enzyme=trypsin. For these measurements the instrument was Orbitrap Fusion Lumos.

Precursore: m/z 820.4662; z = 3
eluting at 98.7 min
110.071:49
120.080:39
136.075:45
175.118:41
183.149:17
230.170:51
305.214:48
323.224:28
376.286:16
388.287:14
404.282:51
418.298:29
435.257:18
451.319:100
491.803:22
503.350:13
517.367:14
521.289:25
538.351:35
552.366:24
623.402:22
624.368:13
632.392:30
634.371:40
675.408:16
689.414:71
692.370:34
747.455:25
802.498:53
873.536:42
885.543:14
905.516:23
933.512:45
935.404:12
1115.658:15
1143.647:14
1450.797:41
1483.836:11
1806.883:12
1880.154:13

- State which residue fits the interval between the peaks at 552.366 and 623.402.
  With a residue mass of 71.037, alanine (A) matches the gap of 71.036.

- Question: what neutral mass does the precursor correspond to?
  2458.377 Da; that is (m/z − 1.00728) times 3.

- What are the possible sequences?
  [TMTpro]-VVGELAQQM[Oxidation]IGYNLATK[TMTpro]
Confidence in the match: confident

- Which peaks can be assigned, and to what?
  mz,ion
136.075,imm(Y)
305.214,cleaved tag
376.286,a1
404.282,b1
451.319,y1
503.350,b2
552.366,y2
623.402,y3
689.414,b4
802.498,b5
873.536,b6

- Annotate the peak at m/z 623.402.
  m/z 623.402 is y3: the last 3 residues (ATK), charge 1+.

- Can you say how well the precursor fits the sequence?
  Using the theoretical m/z of 820.4656, one obtains an error of +0.7 ppm.